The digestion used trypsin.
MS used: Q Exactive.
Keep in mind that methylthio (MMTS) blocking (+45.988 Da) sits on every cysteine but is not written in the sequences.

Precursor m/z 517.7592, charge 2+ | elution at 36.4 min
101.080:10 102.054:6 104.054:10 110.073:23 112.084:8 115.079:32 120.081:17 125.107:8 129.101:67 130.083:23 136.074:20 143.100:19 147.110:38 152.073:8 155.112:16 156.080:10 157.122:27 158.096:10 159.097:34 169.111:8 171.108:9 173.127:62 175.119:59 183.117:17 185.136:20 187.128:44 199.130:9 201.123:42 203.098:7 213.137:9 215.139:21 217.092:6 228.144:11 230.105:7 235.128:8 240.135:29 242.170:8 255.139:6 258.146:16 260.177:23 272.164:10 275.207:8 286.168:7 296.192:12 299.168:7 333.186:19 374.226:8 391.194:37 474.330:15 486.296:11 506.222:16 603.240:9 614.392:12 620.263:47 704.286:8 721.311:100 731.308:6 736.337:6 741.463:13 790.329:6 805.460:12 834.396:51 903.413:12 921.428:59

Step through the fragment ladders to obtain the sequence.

Precursor m/z = 517.7592, charge = 2+, neutral mass = 1033.504 Da.

In the y series, reading runs from the C-terminus and begins at water plus a proton (19.018):
y1 175.119: +156.101 = R
y3 391.194: +216.075 = a gap, perhaps D + T, or E + S
y4 506.222: +115.028 = D
y5 620.263: +114.041 = N
y6 721.311: +101.048 = T
y7 834.396: +113.085 = L/I
y8 921.428: +87.032 = S
Gap from the last y ion to MH+: 113.08 = L/I

Reading, N- to C-terminus: LSLTND<gap 216.075>R (unresolved stretches are given as masses). Any L could be I.

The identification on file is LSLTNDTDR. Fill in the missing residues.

Gap 216.075 -> TD (216.075)
The peptide's calculated mass is 1033.504 Da.

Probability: 99%
Interpreted peaks: y6+ 721.311, a2+ 173.127, y1+ 175.119, y8+ 921.428, y7+ 834.396, y5+ 620.263, b2+ 201.123, y3+ 391.194, y4+ 506.222, y8-H2O+ 903.413, y5-NH3+ 603.240, y6-NH3+ 704.286